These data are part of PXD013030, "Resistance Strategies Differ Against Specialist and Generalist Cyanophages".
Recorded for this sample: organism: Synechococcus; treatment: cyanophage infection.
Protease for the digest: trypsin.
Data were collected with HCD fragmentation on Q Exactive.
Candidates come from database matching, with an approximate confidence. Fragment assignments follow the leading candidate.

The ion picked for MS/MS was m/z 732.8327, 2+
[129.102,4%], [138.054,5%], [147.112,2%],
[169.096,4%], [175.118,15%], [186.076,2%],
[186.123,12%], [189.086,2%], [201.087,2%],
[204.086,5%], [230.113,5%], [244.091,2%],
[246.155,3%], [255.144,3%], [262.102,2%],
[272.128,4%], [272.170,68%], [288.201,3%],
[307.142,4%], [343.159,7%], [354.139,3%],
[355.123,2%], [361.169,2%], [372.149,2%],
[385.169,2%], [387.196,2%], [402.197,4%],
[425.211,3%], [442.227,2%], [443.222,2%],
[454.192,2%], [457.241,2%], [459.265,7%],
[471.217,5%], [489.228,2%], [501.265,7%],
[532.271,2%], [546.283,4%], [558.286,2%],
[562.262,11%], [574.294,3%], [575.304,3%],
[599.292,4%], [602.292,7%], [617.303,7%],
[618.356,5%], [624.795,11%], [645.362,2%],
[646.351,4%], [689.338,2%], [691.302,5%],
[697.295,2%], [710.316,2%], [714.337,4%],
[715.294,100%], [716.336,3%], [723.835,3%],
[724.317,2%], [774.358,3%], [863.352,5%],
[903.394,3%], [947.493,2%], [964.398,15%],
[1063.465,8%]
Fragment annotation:
y1+ +K 147.112
y2+ +C(cam) 307.142
y5+ +PGT 562.262
y6+ +E 691.302
y8+ +GD 863.352
y9+ +T 964.398
y10+ +V 1063.465
y11++ +K(cam) 624.795
b3+ +SEK(cam) 402.197
b4+ +V 501.265
b7+ +TGD 774.358
b8+ +E 903.394
y1-H2O+ 129.102
b3-NH3+ 385.169
a2+ 189.086
prec-NH3++ 724.317
Best candidate: SEK(cam)VTGDEPGTC(cam)K
Estimated confidence: fair
Close rivals: (cam)-SEKVTGDEPGTC(cam)K - speculative
The peaks do not settle the modification site.